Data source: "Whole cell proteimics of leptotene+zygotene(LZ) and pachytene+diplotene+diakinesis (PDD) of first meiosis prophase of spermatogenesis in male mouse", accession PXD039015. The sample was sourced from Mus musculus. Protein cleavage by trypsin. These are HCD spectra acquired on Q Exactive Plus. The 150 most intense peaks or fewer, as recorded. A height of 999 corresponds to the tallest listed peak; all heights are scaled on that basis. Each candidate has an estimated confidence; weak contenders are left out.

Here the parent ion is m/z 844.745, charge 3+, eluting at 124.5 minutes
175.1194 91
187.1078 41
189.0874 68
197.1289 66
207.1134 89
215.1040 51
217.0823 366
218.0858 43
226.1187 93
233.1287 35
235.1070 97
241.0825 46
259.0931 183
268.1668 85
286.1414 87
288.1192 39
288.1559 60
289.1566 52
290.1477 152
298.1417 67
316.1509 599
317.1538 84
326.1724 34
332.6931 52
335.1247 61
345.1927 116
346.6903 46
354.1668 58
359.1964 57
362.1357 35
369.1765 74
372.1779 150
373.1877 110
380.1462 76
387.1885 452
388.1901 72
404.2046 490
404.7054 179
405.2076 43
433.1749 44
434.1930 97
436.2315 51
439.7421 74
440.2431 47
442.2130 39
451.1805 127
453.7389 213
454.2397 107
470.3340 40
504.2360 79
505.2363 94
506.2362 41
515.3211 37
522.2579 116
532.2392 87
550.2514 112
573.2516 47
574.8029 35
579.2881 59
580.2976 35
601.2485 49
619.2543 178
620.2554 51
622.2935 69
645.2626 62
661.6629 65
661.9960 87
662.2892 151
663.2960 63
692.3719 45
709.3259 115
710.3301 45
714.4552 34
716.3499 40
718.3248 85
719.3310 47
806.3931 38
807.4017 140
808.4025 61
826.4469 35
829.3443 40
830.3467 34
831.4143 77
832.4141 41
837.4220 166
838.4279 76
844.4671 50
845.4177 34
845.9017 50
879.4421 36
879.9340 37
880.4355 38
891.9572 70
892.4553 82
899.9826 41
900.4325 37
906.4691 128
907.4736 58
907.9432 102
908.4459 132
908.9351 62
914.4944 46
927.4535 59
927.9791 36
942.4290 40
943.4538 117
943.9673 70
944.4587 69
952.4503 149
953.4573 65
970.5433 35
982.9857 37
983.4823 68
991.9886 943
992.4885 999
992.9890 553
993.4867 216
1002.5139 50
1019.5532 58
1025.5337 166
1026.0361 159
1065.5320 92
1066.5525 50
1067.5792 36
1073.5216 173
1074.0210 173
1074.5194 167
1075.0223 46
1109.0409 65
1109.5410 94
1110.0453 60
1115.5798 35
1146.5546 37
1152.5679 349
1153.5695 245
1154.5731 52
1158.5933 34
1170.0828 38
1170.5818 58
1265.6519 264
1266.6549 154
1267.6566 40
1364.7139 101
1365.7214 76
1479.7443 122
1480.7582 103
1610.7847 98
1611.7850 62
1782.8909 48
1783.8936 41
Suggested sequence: TDVAYPAGFMDVISIDKSGENFR
Chance of being right: 0.99
Also possible: nothing close
Mods: none
Elemental formula: C112H170N28O37S
Matched intensity: 60%
Cleavages seen: 18 of 22
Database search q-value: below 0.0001
Precursor neutral mass: 2531.213 Da
Order taken from the database: T1-D2, G8-F9, G19-E20, N21-F22
Interpreted peaks:
m/z 175.12: y1
m/z 187.11: int(DV-CO)
m/z 189.09: a2
m/z 207.11: int(AY-CO)
m/z 215.10: int(DV)
m/z 217.08: b2
m/z 218.09: b2 isotope
m/z 226.12: int(PAG)
m/z 235.11: int(AY)
m/z 286.14: int(DVA)
m/z 288.16: a3
m/z 298.14: b3-H2O
m/z 316.15: b3
m/z 317.15: b3 isotope
m/z 359.20: a4
m/z 369.18: b4-H2O
m/z 373.19: int(PAGF)
m/z 387.19: b4
m/z 388.19: b4 isotope
m/z 436.23: y3
m/z 522.26: a5
m/z 532.24: b5-H2O
m/z 550.25: b5
m/z 619.25: int(PAGFMD)
m/z 620.26: int(PAGFMD) isotope
m/z 622.29: y5
m/z 709.33: y6
m/z 710.33: y6 isotope
m/z 837.42: y7
m/z 838.43: y7 isotope
m/z 907.94: y16++
m/z 908.45: y16++ isotope
m/z 943.45: y17++
m/z 952.45: y8
m/z 953.46: y8 isotope
m/z 982.99: y18-H2O++
m/z 983.48: y18-NH3++
m/z 991.99: y18++
m/z 992.49: y18++ isotope
m/z 992.99: y18++ 2nd isotope
m/z 993.49: y18++ 3rd isotope
m/z 1065.53: y9
m/z 1073.52: y19++
m/z 1074.02: y19++ isotope
m/z 1074.52: y19++ 2nd isotope
m/z 1075.02: y19++ 3rd isotope
m/z 1109.04: y20++
m/z 1109.54: y20++ isotope
m/z 1110.05: y20++ 2nd isotope
m/z 1152.57: y10
m/z 1153.57: y10 isotope
m/z 1154.57: y10 2nd isotope
m/z 1265.65: y11
m/z 1266.65: y11 isotope
m/z 1267.66: y11 2nd isotope
m/z 1364.71: y12
m/z 1365.72: y12 isotope
m/z 1479.74: y13
m/z 1480.76: y13 isotope
m/z 1610.78: y14
m/z 1611.79: y14 isotope